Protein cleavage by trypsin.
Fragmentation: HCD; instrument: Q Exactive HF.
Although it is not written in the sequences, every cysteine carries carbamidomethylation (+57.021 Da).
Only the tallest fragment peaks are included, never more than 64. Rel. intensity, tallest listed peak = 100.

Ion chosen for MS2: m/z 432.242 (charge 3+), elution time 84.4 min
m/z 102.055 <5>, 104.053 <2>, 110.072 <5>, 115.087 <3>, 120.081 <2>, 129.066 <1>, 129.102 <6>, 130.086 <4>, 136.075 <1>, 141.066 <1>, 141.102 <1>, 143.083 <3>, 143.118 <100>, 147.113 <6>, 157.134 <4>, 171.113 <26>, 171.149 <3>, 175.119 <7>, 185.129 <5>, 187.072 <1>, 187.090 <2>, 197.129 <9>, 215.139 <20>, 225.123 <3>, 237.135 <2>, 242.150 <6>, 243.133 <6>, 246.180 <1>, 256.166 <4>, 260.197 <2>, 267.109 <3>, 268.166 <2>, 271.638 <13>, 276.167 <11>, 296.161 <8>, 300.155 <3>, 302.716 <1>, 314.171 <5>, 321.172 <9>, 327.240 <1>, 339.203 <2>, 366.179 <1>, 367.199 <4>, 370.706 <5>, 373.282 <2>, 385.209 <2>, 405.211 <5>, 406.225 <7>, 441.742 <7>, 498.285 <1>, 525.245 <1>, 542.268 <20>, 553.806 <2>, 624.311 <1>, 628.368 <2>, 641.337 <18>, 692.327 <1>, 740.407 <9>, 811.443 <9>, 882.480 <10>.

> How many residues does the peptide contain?
A total of 12 residues.

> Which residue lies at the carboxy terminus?
Arginine, written R.

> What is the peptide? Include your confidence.
GIELAAVVHETR (prob. 0.99)

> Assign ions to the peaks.
  175.12 y(1)
  276.17 y(2)
  405.21 y(3)
  542.27 y(4)
  271.64 y(4)++
  641.34 y(5)
  321.17 y(5)++
  740.41 y(6)
  370.71 y(6)++
  811.44 y(7)
  406.23 y(7)++
  882.48 y(8)
  441.74 y(8)++
  498.29 y(9)++
  171.11 b(2)
  300.16 b(3)
  525.25 y(4)-NH3
  624.31 y(5)-NH3
  553.81 y(10)-H2O++
  143.12 a(2)
  115.09 internal-AA-CO
  143.08 internal-AA
  157.13 internal-LA-CO
  185.13 internal-LA
  215.14 internal-IE-CO
  225.12 internal-IE-H2O
  237.14 internal-VH
  242.15 internal-AAV
  243.13 internal-IE
  256.17 internal-LAA
  267.11 internal-HE
  296.16 internal-ELA-H2O
  314.17 internal-ELA
  366.18 internal-VHE
  385.21 internal-ELAA
  102.06 imm(E)
  110.07 imm(H)

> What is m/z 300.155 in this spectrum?
Assignment for m/z 300.155: b(3), i.e. the first 3 residues (GIE), charge 1+.

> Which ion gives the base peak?
The m/z 143.118 peak is a(2), meaning the first 2 residues (GI), charge 1+, minus CO.

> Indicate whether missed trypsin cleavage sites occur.
Zero missed sites.

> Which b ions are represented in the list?
b2 and b3.